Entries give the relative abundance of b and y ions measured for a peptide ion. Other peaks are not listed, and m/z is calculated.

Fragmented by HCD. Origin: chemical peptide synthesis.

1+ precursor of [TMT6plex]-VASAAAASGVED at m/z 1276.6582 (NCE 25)
329.239 19 b1
400.276 19 b2
487.308 18 b3
506.209 2 y5
558.345 31 b4
577.246 3 y6
629.382 59 b5
648.284 2 y7
700.419 81 b6
719.321 2 y8
771.456 100 b7
790.358 2 y9
858.488 61 b8
877.390 2 y10
915.510 29 b9
948.427 6 y11
1014.578 89 b10
1143.621 59 b11

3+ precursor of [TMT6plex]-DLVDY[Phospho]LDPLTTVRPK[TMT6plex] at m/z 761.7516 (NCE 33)
345.197 5 b1
376.276 1 y1
415.276 2 y5 2+
458.281 4 b2
465.800 3 y6 2+
473.328 4 y2
557.350 4 b3
570.869 100 y8 2+
628.382 1 y9 2+
672.377 6 b4
806.439 4 y11 2+
863.953 2 y12 2+
913.487 2 y13 2+
915.406 2 b5
970.029 2 y14 2+
1028.490 1 b6
1140.730 1 y8
1143.517 20 b7

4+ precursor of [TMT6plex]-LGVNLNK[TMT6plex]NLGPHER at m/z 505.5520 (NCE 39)
175.119 25 y1
221.114 6 y3 2+
269.640 16 y4 2+
298.151 11 y5 2+
304.162 9 y2
343.254 14 b1
354.693 3 y6 2+
400.276 67 b2
441.220 17 y3
499.344 67 b3
538.273 44 y4
590.343 25 y8 2+
595.295 68 y5
599.390 24 b7 2+
613.387 100 b4
615.696 2 b13 3+
647.365 38 y9 2+
656.411 36 b8 2+
703.907 9 y10 2+
708.379 15 y6
712.953 4 b9 2+
726.471 12 b5
741.464 6 b10 2+
760.928 4 y11 2+
822.422 13 y7
838.973 2 y13 2+
840.514 3 b6

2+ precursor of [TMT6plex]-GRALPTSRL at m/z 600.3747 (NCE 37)
132.102 2 y1
287.192 4 b1
288.203 4 y2
375.235 5 y3
413.261 3 b6 2+
443.293 19 b2
456.777 6 b7 2+
457.283 7 y8 2+
534.827 100 b8 2+
573.336 16 y5
627.414 8 b4
686.420 8 y6
757.457 19 y7
825.514 4 b6
912.546 9 b7
913.558 4 y8

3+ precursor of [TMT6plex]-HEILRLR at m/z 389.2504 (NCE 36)
175.119 93 y1
184.118 27 b1 2+
222.656 4 y3 2+
248.639 25 b2 2+
279.198 6 y4 2+
288.203 30 y2
305.182 7 b3 2+
335.740 42 y5 2+
361.724 2 b4 2+
367.229 99 b1
400.261 17 y6 2+
439.774 21 b5 2+
444.304 3 y3
496.272 100 b2
557.388 9 y4
609.356 20 b3
670.472 10 y5
722.440 7 b4
799.515 14 y6

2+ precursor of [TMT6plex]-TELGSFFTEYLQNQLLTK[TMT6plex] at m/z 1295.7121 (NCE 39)
331.218 27 b1
376.276 72 y1
460.260 100 b2
477.323 72 y2
573.345 48 b3
590.407 55 y3
630.366 38 b4
703.492 32 y4
717.398 45 b5
831.550 16 y5
864.466 49 b6
945.593 27 y6
1011.535 39 b7
1073.652 18 y7
1112.583 25 b8
1186.736 16 y8
1241.625 60 b9
1349.799 9 y9
1404.688 32 b10
1517.773 12 b11